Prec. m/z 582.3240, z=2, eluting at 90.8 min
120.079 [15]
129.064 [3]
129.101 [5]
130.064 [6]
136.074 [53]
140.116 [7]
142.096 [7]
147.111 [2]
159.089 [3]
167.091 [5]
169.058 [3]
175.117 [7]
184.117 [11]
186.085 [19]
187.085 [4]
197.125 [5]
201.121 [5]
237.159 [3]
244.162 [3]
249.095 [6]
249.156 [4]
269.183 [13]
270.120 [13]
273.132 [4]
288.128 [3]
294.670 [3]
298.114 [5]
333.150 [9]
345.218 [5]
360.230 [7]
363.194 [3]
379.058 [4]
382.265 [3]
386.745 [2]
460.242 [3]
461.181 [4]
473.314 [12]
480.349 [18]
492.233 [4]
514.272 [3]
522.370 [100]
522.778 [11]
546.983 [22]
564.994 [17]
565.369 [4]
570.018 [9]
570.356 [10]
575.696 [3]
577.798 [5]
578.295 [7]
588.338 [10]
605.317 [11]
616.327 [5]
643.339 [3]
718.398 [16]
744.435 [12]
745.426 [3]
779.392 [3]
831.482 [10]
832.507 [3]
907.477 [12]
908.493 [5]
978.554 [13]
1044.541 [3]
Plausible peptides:
#1 GQFLLLESTR | secure
Modified residues: none
Elemental formula: C52H86N14O16
Intensity explained: 19%
Ions assigned:
ion	m/z
F immonium	120.079
b2-NH3	169.058
y1	175.117
b2	186.085
b3	333.150
y3	363.194
y4	492.233
y5	605.317
y6	718.398
y7	831.482
y8	978.554

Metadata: The study identifies Nicotiana benthamiana proteins that bind RNA fragments or signal sequences involved in selective small-RNA accumulation. RNA baits were used to trap interacting proteins, which were then identified by LC-MS/MS. Protein cleavage by trypsin. Fragmentation was carried out by HCD, with Orbitrap Exploris 480 as the instrument.